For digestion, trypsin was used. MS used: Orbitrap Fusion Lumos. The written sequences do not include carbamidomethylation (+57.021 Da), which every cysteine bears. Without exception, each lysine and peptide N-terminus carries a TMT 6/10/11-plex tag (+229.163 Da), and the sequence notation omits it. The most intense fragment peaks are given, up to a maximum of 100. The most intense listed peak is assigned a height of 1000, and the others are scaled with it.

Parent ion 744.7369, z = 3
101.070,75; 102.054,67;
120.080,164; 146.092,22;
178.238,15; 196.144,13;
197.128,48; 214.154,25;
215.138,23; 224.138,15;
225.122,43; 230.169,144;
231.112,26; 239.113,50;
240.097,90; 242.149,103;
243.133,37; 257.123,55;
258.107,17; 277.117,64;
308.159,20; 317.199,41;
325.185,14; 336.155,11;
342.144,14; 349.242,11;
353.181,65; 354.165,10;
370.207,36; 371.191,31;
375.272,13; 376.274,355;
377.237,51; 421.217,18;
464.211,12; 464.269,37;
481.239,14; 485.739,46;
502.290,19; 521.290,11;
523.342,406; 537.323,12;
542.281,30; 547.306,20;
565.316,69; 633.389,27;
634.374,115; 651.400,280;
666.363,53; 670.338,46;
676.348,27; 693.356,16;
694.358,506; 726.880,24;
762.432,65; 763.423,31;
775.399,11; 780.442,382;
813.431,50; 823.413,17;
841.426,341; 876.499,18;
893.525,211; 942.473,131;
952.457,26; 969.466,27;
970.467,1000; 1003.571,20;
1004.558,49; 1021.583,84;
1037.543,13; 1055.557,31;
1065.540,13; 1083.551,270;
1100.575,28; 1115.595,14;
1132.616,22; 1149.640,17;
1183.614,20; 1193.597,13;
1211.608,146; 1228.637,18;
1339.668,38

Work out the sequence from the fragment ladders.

Precursor neutral mass is 2231.189 Da (m/z 744.7369, charge state 3+).

y-ion series, C-terminus onward, starting at 19.018 (water plus a proton):
y1 376.274: +357.256 = K(+229.16)
y2 523.342: +147.068 = F
y3 651.400: +128.058 = Q
y4 780.442: +129.042 = E
y5 893.525: +113.083 = L/I
y6 1021.583: +128.058 = Q
y7 1149.640: +128.057 = Q
Subtract the last y ion from the whole peptide (MH+): 1082.56 = unidentified residues

b ladder, starting at 1.007 for a proton, read from the N-terminus:
b1 377.237: +376.230 = F with the terminal +229.16
b2 464.269: +87.032 = S
b3 565.316: +101.047 = T
b4 694.358: +129.042 = E
b5 841.426: +147.068 = F
b6 970.467: +129.041 = E
b7 1083.551: +113.084 = L/I
b8 1211.608: +128.057 = Q
b9 1339.668: +128.060 = Q

Spectrum assigned to FSTEFELQQLEQFK (calc. 2231.188 Da). The mass differences alone cannot distinguish L from I.

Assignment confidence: firm, 99%
Peak assignments: y1+ at 376.274; y2+ at 523.342; y3+ at 651.400; y4+ at 780.442; y5+ at 893.525; y6+ at 1021.583; y7+ at 1149.640; b1+ at 377.237; b2+ at 464.269; b3+ at 565.316; b4+ at 694.358; b5+ at 841.426; b6+ at 970.467; b7+ at 1083.551; b8+ at 1211.608; b9+ at 1339.668; y3-H2O+ at 633.389; y3-NH3+ at 634.374; y4-H2O+ at 762.432; y4-NH3+ at 763.423; y5-NH3+ at 876.499; y6-H2O+ at 1003.571; y6-NH3+ at 1004.558; y6-H2O++ at 502.290; y7-NH3+ at 1132.616; b3-H2O+ at 547.306; b4-H2O+ at 676.348; b5-H2O+ at 823.413; b6-H2O+ at 952.457; b7-H2O+ at 1065.540; b8-H2O+ at 1193.597; a1+ at 349.242; a3+ at 537.323; a4+ at 666.363; a5+ at 813.431; a6+ at 942.473; a7+ at 1055.557; a8+ at 1183.614; int(LQ-CO) at 214.154; int(EL-CO) at 215.138; int(EL-H2O) at 225.122; int(EQ-H2O) at 240.097; int(LQ) at 242.149; int(EL) at 243.133; int(QQ) at 257.123; int(EQ) at 258.107; int(EF) at 277.117; int(ELQ-H2O) at 353.181; int(LQQ) at 370.207; int(ELQ) at 371.191; imm. Q at 101.070; imm. E at 102.054; imm. F at 120.080; whole tag at 230.169